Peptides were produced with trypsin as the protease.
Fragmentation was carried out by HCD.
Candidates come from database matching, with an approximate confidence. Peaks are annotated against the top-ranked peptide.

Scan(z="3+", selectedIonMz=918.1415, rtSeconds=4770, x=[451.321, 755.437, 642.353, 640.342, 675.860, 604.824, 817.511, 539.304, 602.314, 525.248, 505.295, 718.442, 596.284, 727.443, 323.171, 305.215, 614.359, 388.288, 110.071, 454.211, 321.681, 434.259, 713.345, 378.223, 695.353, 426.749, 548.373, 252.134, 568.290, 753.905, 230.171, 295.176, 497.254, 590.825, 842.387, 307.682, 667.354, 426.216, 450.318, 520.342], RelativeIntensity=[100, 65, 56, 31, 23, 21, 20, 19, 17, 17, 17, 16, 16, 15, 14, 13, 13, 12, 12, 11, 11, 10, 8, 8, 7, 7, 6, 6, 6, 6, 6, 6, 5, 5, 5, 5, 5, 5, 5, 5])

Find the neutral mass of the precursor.
2751.403 Da, found by subtracting 1.00728 from the m/z and multiplying the difference by 3.

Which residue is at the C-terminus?
Lysine (K)

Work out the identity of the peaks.
110.071 immonium H
252.134 internal PPG
305.215 tag ion
321.681 b3++
323.171 internal PPGA
378.223 b4++
426.749 b5++
434.259 b1
451.321 y1
454.211 internal PPGAM
505.295 b2
525.248 internal PPGAMA
539.304 b8++
602.314 y2
604.824 b9++
614.359 a3
640.342 b10++
642.353 b3
675.860 b11++
713.345 y3-H2O
727.443 a4
753.905 b13++
755.437 b4
842.387 y4-H2O

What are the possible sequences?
{"[TMTpro]-EAHLPPGAMAAVGLSWEEC[Trioxidation]K[TMTpro]": 0.90}

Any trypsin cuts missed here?
Zero missed sites.

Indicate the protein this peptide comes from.
Fatty acid synthase (FASN, P49327), residues 612 to 631.